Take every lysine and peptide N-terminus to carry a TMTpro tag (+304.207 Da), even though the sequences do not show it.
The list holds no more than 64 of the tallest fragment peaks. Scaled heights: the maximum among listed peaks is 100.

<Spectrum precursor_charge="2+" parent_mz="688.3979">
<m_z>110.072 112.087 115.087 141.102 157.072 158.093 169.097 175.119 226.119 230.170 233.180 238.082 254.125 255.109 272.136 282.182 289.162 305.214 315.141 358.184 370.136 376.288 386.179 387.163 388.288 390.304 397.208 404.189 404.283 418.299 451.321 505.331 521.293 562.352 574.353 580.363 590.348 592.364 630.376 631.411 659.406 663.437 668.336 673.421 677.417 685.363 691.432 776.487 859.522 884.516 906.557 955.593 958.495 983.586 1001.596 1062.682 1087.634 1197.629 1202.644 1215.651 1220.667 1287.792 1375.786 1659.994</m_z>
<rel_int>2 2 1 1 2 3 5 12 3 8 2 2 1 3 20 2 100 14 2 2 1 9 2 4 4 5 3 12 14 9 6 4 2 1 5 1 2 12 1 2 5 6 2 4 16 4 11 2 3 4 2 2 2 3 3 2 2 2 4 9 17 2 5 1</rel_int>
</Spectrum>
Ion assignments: y1 +R (175.119) | y2 +N (289.162) | y3 +N(deam) (404.189) | y6 +PAI (685.363) | y9 +SSV (958.495) | b1 +I (418.299) | b2 +S (505.331) | b3 +S (592.364) | b4 +V (691.432) | b6 +PA (859.522) | b8 +IN(deam) (1087.634) | y1-17 (158.093) | y2-17 (272.136) | y3-18 (386.179) | y3-17 (387.163) | y6-17 (668.336) | b3-18 (574.353) | b4-18 (673.421) | a1 (390.304) | a4 (663.437) | prec (1375.786) | int(PA-28) (141.102) | int(PA) (169.097) | int(PAI) (282.182) | int(PAIN(deam)) (397.208) | immonium R-17 (112.087) | tag ion (305.214)
Putative IDs: {"ISSVPAIN(deam)NR": "near certain"}
Mods: deamidation on N8 | Elemental formula: C53[13C]7H103N15[15N]2O19 | Calculated mass: 1374.7792 Da | Error: +1.5 ppm | Explained intensity: 63% | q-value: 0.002 | Organism: Homo sapiens | Measured neutral mass: 1374.781 Da

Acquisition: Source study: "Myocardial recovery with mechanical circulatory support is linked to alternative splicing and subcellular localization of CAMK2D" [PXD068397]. The sample was taken from Homo sapiens. The proteins underwent trypsin digestion. These spectra were measured on Q Exactive HF-X. Processing: isotope clusters collapsed and converted to charge 1; other peaks left as measured.